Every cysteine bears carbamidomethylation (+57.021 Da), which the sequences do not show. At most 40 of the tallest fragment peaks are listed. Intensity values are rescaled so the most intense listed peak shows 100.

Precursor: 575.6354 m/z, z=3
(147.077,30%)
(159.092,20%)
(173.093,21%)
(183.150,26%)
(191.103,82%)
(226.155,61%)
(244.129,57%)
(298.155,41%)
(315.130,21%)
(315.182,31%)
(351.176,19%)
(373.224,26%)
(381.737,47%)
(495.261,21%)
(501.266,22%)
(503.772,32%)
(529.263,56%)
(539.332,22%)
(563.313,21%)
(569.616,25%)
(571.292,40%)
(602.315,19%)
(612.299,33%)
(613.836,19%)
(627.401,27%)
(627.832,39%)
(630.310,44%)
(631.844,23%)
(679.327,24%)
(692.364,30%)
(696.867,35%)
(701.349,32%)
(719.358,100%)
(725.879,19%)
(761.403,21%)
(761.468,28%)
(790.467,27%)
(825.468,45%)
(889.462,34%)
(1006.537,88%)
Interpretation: KWKALYTDPKSSETA [0.90]
Modified residues: none
Elemental formula: C78H121N19O25
Calculated monoisotopic mass: 1723.8781 Da
Precursor mass error: +3.6 ppm
Bond coverage: 5 of 14
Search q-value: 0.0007
From protein: Retinoid-inducible serine carboxypeptidase (Scpep1, Q920A5)
Protein's organism: Mus musculus
Observed mass: 1723.884 Da
Order not shown by the fragments: K1-W2, K3-L5, T7-D8, P9-E13, T14-A15
Peak assignments: 159.09 (imm. W); 173.09 (y2-H2O); 191.10 (y2); 226.16 (PK internal); 298.16 (b2-NH3); 315.18 (b2); 351.18 (y7-H2O^2+); 495.26 (b8-NH3^2+); 503.77 (b8^2+); 529.26 (PKSSE internal); 627.40 (b5); 630.31 (PKSSET internal); 701.35 (y7-H2O); 719.36 (y7); 790.47 (b6); 1006.54 (b8)

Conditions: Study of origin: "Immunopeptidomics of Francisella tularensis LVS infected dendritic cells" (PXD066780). The peptides went into the measurement without being digested by a protease. The mass spectrometer was Q Exactive.